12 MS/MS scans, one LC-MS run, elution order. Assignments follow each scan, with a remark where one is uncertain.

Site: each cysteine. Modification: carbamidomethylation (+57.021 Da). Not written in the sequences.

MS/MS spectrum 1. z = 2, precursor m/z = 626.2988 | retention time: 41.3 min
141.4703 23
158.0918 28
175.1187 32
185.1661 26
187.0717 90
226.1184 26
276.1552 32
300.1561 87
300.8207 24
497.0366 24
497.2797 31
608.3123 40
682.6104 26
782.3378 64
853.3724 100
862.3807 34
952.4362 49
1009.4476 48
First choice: GELVAASSTCEK
Match confidence: high, 90%
Competing matches: none
Monoisotopic mass: 1250.5813 Da | Matched intensity: 54% | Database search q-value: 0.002 | Neutral mass: 1250.583 Da | Order taken from the database: G1-E2, A6-C10, E11-K12
Annotated peaks: 853.3724: y8; 187.0717: b2; 300.1561: b3; 782.3378: y7; 952.4362: y9; 276.1552: y2

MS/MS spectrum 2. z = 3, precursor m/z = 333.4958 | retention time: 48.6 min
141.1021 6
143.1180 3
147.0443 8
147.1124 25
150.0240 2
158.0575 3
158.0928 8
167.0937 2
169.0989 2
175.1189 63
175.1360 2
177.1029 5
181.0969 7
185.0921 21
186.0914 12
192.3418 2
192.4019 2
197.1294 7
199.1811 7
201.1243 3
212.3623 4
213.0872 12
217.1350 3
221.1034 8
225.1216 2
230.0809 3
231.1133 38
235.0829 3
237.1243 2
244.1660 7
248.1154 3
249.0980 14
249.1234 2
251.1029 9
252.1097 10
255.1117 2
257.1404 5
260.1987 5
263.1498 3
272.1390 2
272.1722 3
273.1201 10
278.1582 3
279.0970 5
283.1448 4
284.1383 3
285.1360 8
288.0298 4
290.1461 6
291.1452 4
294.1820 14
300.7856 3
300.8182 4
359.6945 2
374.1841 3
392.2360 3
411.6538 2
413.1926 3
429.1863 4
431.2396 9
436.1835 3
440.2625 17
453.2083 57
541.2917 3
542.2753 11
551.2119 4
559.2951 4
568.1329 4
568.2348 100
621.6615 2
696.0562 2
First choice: EFYQHFK
Match confidence: moderate, 80%
Competing matches: another sequence or form (very low, 20%)
Neutral mass: 997.466 Da
Annotated peaks: 568.2348: b4; 147.1124: y1; 294.1820: y2; 542.2753: y4-NH3; 431.2396: y3; 429.1863: int(YQH); 559.2951: y4; 551.2119: b4-NH3; 413.1926: int(QHF); 249.1234: a2

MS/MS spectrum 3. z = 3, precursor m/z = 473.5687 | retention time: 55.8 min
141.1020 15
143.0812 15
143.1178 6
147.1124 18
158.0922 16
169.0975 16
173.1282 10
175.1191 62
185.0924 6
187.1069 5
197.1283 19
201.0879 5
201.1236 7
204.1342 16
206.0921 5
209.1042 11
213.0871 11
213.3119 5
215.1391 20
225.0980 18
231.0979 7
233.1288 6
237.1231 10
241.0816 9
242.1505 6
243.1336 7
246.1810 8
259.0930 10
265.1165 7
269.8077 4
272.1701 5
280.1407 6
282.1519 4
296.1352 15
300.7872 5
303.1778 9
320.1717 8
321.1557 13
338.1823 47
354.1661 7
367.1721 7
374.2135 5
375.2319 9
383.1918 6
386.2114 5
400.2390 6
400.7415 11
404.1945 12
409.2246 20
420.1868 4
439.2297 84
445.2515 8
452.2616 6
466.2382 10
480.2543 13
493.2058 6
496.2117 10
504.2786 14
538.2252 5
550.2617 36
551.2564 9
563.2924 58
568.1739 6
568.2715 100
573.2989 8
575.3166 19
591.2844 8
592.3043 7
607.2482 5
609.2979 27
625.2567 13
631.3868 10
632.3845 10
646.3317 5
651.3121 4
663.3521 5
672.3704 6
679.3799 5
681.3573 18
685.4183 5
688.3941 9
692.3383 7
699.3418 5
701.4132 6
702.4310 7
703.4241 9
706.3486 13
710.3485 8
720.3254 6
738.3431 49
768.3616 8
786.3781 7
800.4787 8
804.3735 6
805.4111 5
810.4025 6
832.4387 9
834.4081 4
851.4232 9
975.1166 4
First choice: ISHAAEELETYR
Match confidence: very high, 99%
Competing matches: none
Monoisotopic mass: 1417.6838 Da | Matched intensity: 56% | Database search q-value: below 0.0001 | Neutral mass: 1417.684 Da | Order taken from the database: I1-S2, T10-Y11
Annotated peaks: 568.2715: y4; 439.2297: y3; 175.1191: y1; 738.3431: b7; 338.1823: b3; 550.2617: y4-H2O; 609.2979: b6; 215.1391: int(EL-CO); 409.2246: b4; 681.3573: y5; 225.0980: int(SH); 158.0922: y1-NH3; 143.0812: int(AA); 296.1352: int(SHA); 480.2543: b5; 321.1557: y2-NH3; 209.1042: int(HA); 213.0871: int(ET-H2O); 259.0930: int(EE); 173.1282: a2; 237.1231: int(TY-CO); 851.4232: b8; 241.0816: int(EE-H2O); 710.3485: a7; 320.1717: b3-H2O; 591.2844: b6-H2O; 367.1721: int(SHAA); 265.1165: int(TY); 201.1236: b2; 243.1336: int(EL); 231.0979: int(ET); 810.4025: y6; 280.1407: int(HAA); 720.3254: b7-H2O; 452.2616: a5; 201.0879: int(AE); 663.3521: y5-H2O

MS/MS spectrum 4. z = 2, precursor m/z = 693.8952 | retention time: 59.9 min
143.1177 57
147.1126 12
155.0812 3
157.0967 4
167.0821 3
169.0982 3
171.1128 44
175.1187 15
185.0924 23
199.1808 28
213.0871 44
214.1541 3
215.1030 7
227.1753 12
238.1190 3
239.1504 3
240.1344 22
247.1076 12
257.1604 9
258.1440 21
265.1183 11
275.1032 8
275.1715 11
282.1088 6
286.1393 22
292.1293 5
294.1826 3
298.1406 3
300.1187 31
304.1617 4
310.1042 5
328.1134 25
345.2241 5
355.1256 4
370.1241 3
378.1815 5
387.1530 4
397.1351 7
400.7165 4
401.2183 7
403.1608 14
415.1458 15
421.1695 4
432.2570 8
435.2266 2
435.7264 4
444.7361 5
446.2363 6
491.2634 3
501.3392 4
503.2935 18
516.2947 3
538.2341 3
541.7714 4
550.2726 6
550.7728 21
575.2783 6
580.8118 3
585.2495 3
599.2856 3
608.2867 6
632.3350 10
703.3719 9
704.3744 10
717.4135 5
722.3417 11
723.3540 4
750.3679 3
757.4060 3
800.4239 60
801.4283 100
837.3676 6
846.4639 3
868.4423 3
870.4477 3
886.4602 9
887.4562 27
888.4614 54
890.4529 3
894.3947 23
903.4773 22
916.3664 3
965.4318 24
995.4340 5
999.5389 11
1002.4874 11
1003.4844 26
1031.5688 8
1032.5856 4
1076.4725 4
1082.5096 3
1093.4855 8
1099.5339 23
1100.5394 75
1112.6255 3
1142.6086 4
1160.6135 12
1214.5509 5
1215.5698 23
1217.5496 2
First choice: LIEKGETDLIQK
Match confidence: high, 90%
Competing matches: none
Monoisotopic mass: 1385.7766 Da | Matched intensity: 15% | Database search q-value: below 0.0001 | Neutral mass: 1385.776 Da | Order taken from the database: T7-D8
Annotated peaks: 199.1808: a2; 903.4773: y8; 258.1440: y2-NH3; 147.1126: y1; 1160.6135: y10; 227.1753: b2; 275.1715: y2; 999.5389: b9; 257.1604: y2-H2O; 886.4602: b8; 1031.5688: y9; 717.4135: y6; 501.3392: y4; 1142.6086: y10-H2O; 1112.6255: b10; 846.4639: y7; 580.8118: y10 2+; 868.4423: b8-H2O; 516.2947: y9 2+; 491.2634: b9-H2O 2+
Likely co-fragmented peptide: AVDPDSPAEASGLR, charge 2, m/z 692.84; its peaks: 171.1128: b2; 175.1187: y1; 286.1393: b3; 345.2241: y3; 432.2570: y4; 503.2935: y5; 585.2495: b6; 632.3350: y6; 703.3719: y7; 800.4239: y8; 887.4562: y9; 1002.4874: y10; 1099.5339: y11

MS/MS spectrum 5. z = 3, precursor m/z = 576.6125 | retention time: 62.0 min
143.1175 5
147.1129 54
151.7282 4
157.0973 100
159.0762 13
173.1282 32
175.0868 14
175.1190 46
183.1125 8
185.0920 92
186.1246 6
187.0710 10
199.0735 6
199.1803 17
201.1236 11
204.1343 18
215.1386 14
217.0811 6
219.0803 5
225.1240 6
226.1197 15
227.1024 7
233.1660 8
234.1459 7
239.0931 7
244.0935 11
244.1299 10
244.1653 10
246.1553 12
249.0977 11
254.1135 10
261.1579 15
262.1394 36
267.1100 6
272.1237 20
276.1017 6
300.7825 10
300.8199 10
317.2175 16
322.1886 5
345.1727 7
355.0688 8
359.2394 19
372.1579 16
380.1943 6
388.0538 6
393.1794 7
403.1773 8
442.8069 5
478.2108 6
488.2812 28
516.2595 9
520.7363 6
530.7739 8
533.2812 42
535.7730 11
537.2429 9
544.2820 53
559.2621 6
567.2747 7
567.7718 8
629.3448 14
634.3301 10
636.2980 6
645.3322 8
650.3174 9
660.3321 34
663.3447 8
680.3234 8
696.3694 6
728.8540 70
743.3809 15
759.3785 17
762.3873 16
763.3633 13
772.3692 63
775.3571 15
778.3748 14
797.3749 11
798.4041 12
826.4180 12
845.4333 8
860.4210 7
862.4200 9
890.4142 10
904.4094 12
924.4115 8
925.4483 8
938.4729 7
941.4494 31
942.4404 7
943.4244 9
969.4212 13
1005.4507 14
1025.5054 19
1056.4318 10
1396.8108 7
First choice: SPSPGRLEEDGDELAR
Match confidence: very high, 99%
Competing matches: none
Monoisotopic mass: 1726.8122 Da | Matched intensity: 36% | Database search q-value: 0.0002 | Neutral mass: 1726.816 Da | Order taken from the database: S1-P2, G5-E9, G11-D12
Annotated peaks: 157.0973: a2; 185.0920: b2; 728.8540: y13 2+; 772.3692: y14 2+; 175.1190: y1; 660.3321: y6; 488.2812: y4; 272.1237: b3; 359.2394: y3; 775.3571: y7; 763.3633: y14-H2O 2+; 246.1553: y2; 244.1299: a3; 254.1135: b3-H2O; 680.3234: y12 2+

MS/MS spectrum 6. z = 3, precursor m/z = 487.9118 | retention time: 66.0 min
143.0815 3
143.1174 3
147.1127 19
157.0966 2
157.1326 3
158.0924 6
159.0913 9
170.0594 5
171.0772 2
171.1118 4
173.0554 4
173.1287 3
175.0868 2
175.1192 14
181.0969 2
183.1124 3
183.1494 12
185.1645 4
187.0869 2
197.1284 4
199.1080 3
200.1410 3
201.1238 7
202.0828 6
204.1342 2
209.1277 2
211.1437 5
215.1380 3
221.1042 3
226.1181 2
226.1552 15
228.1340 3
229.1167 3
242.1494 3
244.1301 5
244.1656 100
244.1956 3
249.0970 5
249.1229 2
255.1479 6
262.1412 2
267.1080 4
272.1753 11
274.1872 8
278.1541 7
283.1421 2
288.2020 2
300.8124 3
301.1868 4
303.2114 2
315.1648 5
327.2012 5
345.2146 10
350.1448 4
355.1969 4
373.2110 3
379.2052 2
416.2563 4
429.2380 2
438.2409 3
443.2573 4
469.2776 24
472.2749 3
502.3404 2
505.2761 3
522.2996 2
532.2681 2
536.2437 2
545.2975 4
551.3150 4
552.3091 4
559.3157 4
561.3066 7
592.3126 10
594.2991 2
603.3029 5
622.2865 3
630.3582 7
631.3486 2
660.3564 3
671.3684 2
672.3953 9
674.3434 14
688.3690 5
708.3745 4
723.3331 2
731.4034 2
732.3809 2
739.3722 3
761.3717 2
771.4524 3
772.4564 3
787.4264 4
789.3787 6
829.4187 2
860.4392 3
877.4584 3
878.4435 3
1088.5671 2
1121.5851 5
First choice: LQHENTFSNIMK
Match confidence: high, 90%
Competing matches: none
Monoisotopic mass: 1460.7082 Da | Matched intensity: 10% | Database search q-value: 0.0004 | Neutral mass: 1460.714 Da | Order taken from the database: L1-Q2, E4-N5
Annotated peaks: 147.1127: y1; 592.3126: y5; 278.1541: y2; 242.1494: b2; 739.3722: y6; 505.2761: y4; 622.2865: b5; 723.3331: b6; 536.2437: b9 2+; 379.2052: b3; 594.2991: a5
Likely co-fragmented peptide: KPLPDHVSIVEPK, charge 3, m/z 486.95; its peaks: 226.1552: b2; 244.1656: y2; 472.2749: y4; 551.3150: b5; 688.3690: b6; 771.4524: y7

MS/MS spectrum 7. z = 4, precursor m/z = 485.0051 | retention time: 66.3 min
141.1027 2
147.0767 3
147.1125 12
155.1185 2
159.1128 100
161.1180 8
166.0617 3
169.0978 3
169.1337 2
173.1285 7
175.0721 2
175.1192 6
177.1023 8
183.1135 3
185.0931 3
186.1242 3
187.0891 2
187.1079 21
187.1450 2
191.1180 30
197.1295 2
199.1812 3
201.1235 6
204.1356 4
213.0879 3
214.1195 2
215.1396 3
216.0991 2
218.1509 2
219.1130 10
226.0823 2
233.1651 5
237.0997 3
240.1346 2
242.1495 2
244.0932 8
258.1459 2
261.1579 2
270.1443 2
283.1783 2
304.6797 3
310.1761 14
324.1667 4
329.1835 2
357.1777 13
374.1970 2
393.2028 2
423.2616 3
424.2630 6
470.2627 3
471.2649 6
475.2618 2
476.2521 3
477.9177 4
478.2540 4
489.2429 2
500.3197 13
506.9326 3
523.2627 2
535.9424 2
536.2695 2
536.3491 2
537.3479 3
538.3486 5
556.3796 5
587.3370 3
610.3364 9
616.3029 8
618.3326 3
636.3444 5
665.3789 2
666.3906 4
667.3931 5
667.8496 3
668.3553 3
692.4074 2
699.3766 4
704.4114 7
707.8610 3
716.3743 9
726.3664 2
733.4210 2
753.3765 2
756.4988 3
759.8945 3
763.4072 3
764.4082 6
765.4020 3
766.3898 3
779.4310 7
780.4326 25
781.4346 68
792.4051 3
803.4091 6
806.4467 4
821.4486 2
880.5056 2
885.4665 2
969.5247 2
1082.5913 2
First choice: AFLSSPDHLNRPINGNGK
Match confidence: very high, 99%
Competing matches: none
Monoisotopic mass: 1935.9915 Da | Matched intensity: 22% | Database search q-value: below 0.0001 | Neutral mass: 1935.991 Da | Order taken from the database: A1-F2, N10-R11, N14-N16
Annotated peaks: 191.1180: a2; 187.1079: y2-NH3; 147.1125: y1; 219.1130: b2; 610.3364: y11 2+; 716.3743: y13 2+; 803.4091: y15 2+; 478.2540: y13 3+ 13C; 204.1356: y2; 477.9177: y13 3+; 699.3766: y7; 668.3553: b12 2+; 186.1242: y2-H2O; 759.8945: y14 2+; 707.8610: y13-NH3 2+; 506.9326: y14 3+; 667.8496: y12 2+; 969.5247: y9; 489.2429: y5; 1082.5913: y10; 535.9424: y15 3+

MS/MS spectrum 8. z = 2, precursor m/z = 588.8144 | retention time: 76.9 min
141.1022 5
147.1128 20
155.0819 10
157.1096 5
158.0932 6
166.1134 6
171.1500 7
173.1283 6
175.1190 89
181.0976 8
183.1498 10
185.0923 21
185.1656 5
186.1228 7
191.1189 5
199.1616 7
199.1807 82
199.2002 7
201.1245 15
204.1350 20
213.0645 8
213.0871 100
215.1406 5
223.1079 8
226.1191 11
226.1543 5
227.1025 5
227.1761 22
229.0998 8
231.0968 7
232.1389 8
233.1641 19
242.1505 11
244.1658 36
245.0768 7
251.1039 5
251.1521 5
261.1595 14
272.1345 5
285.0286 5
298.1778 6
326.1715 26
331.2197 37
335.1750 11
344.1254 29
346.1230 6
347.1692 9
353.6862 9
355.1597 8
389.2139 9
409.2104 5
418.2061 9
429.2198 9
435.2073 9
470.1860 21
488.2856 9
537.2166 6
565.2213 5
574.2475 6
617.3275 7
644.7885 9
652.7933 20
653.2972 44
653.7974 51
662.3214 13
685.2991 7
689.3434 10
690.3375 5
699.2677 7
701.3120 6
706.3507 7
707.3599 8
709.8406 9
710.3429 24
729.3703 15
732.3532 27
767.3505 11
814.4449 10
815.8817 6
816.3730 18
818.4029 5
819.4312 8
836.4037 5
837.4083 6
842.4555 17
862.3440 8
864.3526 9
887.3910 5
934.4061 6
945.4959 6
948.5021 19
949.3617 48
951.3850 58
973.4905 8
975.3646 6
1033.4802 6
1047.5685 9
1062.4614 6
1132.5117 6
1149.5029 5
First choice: RDFGPVGIMGK
Match confidence: high, 90%
Competing matches: none
Monoisotopic mass: 1175.6121 Da | Matched intensity: 8% | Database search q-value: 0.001 | Neutral mass: 1175.614 Da | Order taken from the database: R1-D2, F3-G7
Annotated peaks: 204.1350: y2; 147.1128: y1; 842.4555: b8; 729.3703: b7; 335.1750: y3; 973.4905: b9; 186.1228: y2-H2O; 945.4959: a9; 272.1345: b2

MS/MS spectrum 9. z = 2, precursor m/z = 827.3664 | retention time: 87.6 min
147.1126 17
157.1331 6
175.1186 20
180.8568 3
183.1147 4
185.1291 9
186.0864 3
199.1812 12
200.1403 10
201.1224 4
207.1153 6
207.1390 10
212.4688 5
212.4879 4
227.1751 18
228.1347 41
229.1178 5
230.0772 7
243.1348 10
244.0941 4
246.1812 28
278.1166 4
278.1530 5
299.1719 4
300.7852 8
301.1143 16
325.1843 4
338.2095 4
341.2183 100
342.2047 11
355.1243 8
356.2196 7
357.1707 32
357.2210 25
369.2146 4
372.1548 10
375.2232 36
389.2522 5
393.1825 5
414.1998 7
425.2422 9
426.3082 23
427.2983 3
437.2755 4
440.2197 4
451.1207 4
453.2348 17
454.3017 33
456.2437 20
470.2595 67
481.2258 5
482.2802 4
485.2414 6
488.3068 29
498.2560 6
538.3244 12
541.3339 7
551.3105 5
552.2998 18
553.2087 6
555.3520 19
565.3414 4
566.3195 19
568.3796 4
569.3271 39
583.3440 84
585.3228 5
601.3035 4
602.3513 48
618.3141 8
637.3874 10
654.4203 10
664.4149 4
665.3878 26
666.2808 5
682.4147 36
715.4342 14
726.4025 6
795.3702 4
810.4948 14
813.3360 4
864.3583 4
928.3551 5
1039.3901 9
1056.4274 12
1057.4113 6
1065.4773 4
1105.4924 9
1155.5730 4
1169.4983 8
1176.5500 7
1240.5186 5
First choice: IANDAIQDM[Oxidation]LCDMK
Match confidence: high, 90%
Competing matches: none
Monoisotopic mass: 1652.7208 Da | Matched intensity: 9% | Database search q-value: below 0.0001 | Neutral mass: 1652.718 Da | Order taken from the database: I1-A2, M9-L10
Annotated peaks: 147.1126: y1; 1056.4274: y8; 185.1291: b2; 1039.3901: y8-NH3; 1169.4983: y9; 414.1998: b4; 157.1331: a2; 485.2414: b5; 553.2087: y4; 393.1825: y3; 928.3551: y7; 278.1530: y2; 1240.5186: y10; 813.3360: y6; 299.1719: b3; 864.3583: y7-CH4SO; 795.3702: parent-CH4SO 2+

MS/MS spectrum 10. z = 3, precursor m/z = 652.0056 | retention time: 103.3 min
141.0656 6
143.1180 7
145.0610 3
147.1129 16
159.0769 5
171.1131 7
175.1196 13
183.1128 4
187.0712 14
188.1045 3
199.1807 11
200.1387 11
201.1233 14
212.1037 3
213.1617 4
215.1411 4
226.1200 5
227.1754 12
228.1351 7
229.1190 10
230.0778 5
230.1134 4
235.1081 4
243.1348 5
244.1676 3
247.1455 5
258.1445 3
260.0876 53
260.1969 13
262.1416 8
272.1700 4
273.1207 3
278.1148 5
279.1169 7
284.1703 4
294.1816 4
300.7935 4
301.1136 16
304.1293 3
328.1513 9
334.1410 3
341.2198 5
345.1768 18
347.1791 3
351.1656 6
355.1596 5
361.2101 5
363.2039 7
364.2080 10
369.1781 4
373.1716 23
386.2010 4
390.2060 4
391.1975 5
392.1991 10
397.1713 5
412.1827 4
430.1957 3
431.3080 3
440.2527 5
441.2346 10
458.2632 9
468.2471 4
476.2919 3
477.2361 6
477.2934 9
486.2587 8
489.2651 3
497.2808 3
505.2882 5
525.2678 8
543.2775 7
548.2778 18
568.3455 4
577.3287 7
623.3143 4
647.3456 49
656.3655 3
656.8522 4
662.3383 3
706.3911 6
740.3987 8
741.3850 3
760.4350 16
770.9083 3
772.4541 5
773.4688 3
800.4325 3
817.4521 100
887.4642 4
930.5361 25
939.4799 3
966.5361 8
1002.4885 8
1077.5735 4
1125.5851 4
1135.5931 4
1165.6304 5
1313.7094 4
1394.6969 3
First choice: ADNIEVFAQGHGIIQVDK
Match confidence: high, 90%
Competing matches: none
Monoisotopic mass: 1952.9956 Da | Matched intensity: 13% | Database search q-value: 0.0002 | Neutral mass: 1952.995 Da | Order taken from the database: A1-D2, A8-Q9, G10-H11, G12-I14
Annotated peaks: 301.1136: b3; 147.1129: y1; 187.0712: b2; 966.5361: y9; 262.1416: y2; 706.3911: y13 2+; 772.4541: y7; 1165.6304: y11; 397.1713: b4-NH3; 159.0769: a2; 361.2101: y3; 656.8522: y12 2+; 1077.5735: y10-NH3; 770.9083: y14 2+; 273.1207: a3; 489.2651: y4

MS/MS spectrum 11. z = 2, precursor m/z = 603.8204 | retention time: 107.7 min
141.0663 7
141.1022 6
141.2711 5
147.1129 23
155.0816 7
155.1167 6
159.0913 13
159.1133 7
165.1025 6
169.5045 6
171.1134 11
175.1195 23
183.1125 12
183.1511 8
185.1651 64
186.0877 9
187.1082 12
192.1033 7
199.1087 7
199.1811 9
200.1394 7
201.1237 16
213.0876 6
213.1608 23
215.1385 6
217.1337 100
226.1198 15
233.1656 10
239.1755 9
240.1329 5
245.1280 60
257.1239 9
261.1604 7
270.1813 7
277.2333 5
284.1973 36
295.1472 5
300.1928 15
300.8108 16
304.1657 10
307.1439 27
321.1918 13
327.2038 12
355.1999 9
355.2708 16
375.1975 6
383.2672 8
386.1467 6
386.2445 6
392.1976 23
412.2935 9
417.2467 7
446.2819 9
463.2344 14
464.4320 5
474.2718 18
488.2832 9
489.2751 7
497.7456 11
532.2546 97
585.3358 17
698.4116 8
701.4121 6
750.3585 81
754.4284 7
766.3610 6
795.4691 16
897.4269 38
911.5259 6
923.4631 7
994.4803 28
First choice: VIPFFAPQCK
Match confidence: very high, 98%
Competing matches: none
Monoisotopic mass: 1205.6267 Da | Matched intensity: 39% | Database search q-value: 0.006 | Neutral mass: 1205.626 Da | Order taken from the database: V1-I2, F5-A6, P7-Q8
Annotated peaks: 532.2546: y4; 750.3585: y6; 185.1651: a2; 897.4269: y7; 994.4803: y8; 307.1439: y2; 213.1608: b2; 147.1129: y1; 392.1976: int(PFF); 463.2344: int(PFFA); 497.7456: y8 2+; 754.4284: b7-H2O; 386.1467: int(PQC)

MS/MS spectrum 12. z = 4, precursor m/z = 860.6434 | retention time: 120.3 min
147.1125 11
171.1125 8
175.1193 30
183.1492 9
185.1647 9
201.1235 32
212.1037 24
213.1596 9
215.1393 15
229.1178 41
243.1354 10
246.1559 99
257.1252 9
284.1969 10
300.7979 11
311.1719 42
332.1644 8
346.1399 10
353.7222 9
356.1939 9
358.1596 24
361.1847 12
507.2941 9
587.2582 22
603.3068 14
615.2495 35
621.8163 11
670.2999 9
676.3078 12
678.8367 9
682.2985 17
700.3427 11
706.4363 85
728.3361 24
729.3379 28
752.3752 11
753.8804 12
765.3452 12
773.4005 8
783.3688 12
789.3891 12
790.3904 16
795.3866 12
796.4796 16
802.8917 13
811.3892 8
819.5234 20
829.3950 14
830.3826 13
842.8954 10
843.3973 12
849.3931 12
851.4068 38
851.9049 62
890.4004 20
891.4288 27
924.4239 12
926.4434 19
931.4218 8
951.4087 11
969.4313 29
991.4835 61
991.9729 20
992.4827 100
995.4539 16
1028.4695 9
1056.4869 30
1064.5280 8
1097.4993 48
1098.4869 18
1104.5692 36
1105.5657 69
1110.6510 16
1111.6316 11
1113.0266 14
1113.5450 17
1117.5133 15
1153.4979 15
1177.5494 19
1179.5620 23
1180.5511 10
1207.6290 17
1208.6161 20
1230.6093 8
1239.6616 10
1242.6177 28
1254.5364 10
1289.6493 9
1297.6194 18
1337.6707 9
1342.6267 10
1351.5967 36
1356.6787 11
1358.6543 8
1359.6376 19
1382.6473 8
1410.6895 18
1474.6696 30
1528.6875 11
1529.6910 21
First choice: LCM[Oxidation]AALSHQPQEFPAYVEPTNDEICEAFR
Match confidence: high, 90%
Competing matches: none
Monoisotopic mass: 3438.5319 Da | Matched intensity: 11% | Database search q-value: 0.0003 | Neutral mass: 3438.544 Da | Order taken from the database: L1-A4, A5-L6, S7-Q9, P10-F13, P14-A15, Y16-E18, N21-D22, C25-F28
Annotated peaks: 1351.5967: y11; 175.1193: y1; 1474.6696: y25 2+; 1529.6910: b13; 682.2985: y5; 1153.4979: y9; 765.3452: b13 2+; 795.3866: y6; 924.4239: y7; 849.3931: b15 2+; 676.3078: b6; 1254.5364: y10; 1028.4695: b9

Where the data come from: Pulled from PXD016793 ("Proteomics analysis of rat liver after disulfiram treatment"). Sample source (organism): Rattus norvegicus. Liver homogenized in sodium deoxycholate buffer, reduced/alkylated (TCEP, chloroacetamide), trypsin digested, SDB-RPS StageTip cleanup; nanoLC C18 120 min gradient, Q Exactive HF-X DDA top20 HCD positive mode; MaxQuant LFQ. Sample details: strain: Sprague-Dawley; material: liver; treatment: disulfiram; dose: 100 mg/kg body weight; medium: standard diet; time: 12 weeks. The proteins had been digested by trypsin. Dissociation method: HCD.